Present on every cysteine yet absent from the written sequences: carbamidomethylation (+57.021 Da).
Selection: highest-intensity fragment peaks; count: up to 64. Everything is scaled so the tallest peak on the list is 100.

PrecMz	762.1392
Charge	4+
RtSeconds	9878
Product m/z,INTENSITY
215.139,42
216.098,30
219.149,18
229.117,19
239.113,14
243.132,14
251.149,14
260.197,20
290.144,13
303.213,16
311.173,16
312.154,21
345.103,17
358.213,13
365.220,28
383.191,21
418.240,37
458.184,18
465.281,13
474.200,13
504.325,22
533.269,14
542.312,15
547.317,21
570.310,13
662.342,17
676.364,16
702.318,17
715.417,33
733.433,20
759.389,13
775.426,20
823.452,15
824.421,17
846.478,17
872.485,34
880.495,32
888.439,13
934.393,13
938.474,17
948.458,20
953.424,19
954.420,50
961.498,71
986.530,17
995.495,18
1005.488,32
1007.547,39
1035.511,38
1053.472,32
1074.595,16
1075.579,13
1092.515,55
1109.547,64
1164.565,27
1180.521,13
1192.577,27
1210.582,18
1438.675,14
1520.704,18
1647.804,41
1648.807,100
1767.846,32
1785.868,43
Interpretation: LSQADITVFTALHPLFTHVYEEN(+0.98)DRK
Reliability: 90%
Elemental formula: C138H209N35O43 | Monoisotopic mass: 3044.5244 Da | Mass error: +1.1 ppm | Matched intensity: 30% | Bond coverage: 9 of 25
Interpreted peaks: y2 = 303.21 | b3-18 = 311.17 | b3-17 = 312.15 | PLF internal = 358.21 | b4-17 = 383.19 | y3 = 418.24 | y4 = 533.27 | y7 = 954.42 | y8 = 1053.47 | y18(2+) = 1109.55 | y11 = 1438.68 | y13 = 1648.81 | y14-18 = 1767.85 | y14 = 1785.87

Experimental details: Organism: Schistosoma mansoni. Recorded for this sample: material: male posterior third (back end); time: adult, 45 days after mouse infection; sex: male. The peptides result from digestion with trypsin.